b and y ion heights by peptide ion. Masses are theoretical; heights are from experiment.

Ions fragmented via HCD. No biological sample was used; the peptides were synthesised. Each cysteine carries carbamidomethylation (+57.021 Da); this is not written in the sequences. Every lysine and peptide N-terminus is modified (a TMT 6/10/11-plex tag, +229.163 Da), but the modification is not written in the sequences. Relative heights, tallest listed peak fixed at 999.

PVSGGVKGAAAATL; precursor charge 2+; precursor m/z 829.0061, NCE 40
mz:1231.721 ab:80 (y(12)) | mz:1144.689 ab:80 (y(11)) | mz:1087.667 ab:50 (y(10)) | mz:931.577 ab:130 (y(8)) | mz:763.459 ab:100 (b(13)++)
mz:726.435 ab:220 (b(6)) | mz:712.935 ab:380 (b(12)++) | mz:677.416 ab:729 (b(11)++) | mz:641.898 ab:999 (b(10)++) | mz:627.366 ab:250 (b(5))
mz:606.379 ab:669 (b(9)++) | mz:570.861 ab:210 (b(8)++) | mz:570.345 ab:130 (b(4)) | mz:542.350 ab:220 (b(7)++) | mz:513.323 ab:230 (b(3))
mz:426.291 ab:400 (b(2)) | mz:327.223 ab:60 (b(1)) | mz:233.150 ab:90 (y(2))

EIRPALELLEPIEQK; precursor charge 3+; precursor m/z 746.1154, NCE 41
mz:1393.825 ab:190 (b(10)) | mz:1264.783 ab:60 (b(9)) | mz:1198.724 ab:20 (y(8)) | mz:1151.699 ab:150 (b(8)) | mz:1085.640 ab:50 (y(7))
mz:1038.615 ab:320 (b(7)) | mz:972.556 ab:100 (y(6)) | mz:939.567 ab:60 (y(14)++) | mz:931.035 ab:20 (b(14)++) | mz:909.572 ab:30 (b(6))
mz:867.006 ab:20 (b(13)++) | mz:843.514 ab:709 (y(5)) | mz:802.485 ab:40 (b(12)++) | mz:796.488 ab:10 (b(5)) | mz:756.448 ab:20 (y(11)++)
mz:746.461 ab:460 (y(4)) | mz:745.943 ab:190 (b(11)++) | mz:697.416 ab:470 (b(10)++) | mz:633.377 ab:819 (y(3)) | mz:632.895 ab:440 (b(9)++)
mz:628.398 ab:90 (b(3)) | mz:576.353 ab:509 (b(8)++) | mz:519.811 ab:999 (b(7)++) | mz:504.334 ab:450 (y(2)) | mz:472.297 ab:60 (b(2))
mz:455.290 ab:50 (b(6)++) | mz:422.260 ab:80 (y(5)++) | mz:398.748 ab:40 (b(5)++) | mz:376.276 ab:430 (y(1)) | mz:359.213 ab:150 (b(1))
mz:314.703 ab:50 (b(3)++)

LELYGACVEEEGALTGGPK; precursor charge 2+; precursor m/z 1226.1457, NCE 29
mz:1979.995 ab:250 (y(17)) | mz:1978.963 ab:180 (b(17)) | mz:1921.941 ab:80 (b(16)) | mz:1866.911 ab:400 (y(16)) | mz:1864.920 ab:220 (b(15))
mz:1763.872 ab:360 (b(14)) | mz:1703.847 ab:759 (y(15)) | mz:1650.788 ab:320 (b(13)) | mz:1646.826 ab:180 (y(14)) | mz:1579.751 ab:170 (b(12))
mz:1575.789 ab:480 (y(13)) | mz:1522.730 ab:539 (b(11)) | mz:1415.758 ab:320 (y(12)) | mz:1393.687 ab:380 (b(10)) | mz:1316.690 ab:559 (y(11))
mz:1264.645 ab:539 (b(9)) | mz:1187.647 ab:440 (y(10)) | mz:1135.602 ab:470 (b(8)) | mz:1058.604 ab:450 (y(9)) | mz:1036.533 ab:529 (b(7))
mz:929.562 ab:759 (y(8)) | mz:876.503 ab:589 (b(6)) | mz:872.540 ab:210 (y(7)) | mz:805.466 ab:480 (b(5)) | mz:801.503 ab:490 (y(6))
mz:748.444 ab:969 (b(4)) | mz:688.419 ab:839 (y(5)) | mz:587.371 ab:999 (y(4)) | mz:585.381 ab:929 (b(3)) | mz:530.350 ab:460 (y(3))
mz:473.328 ab:749 (y(2)) | mz:472.297 ab:869 (b(2)) | mz:376.276 ab:100 (y(1)) | mz:343.254 ab:410 (b(1))

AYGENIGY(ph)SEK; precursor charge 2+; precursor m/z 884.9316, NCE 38
mz:1468.656 ab:100 (y(10)) | mz:1393.587 ab:60 (b(10)) | mz:1305.593 ab:110 (y(9)) | mz:1177.513 ab:90 (b(8)) | mz:1119.528 ab:140 (y(7))
mz:1005.486 ab:140 (y(6)) | mz:934.483 ab:200 (b(7)) | mz:892.401 ab:609 (y(5)) | mz:877.462 ab:370 (b(6)) | mz:835.380 ab:140 (y(4))
mz:764.378 ab:689 (b(5)) | mz:650.335 ab:460 (b(4)) | mz:592.350 ab:370 (y(3)) | mz:521.292 ab:210 (b(3)) | mz:505.318 ab:230 (y(2))
mz:464.271 ab:480 (b(2)) | mz:376.276 ab:809 (y(1)) | mz:301.207 ab:999 (b(1))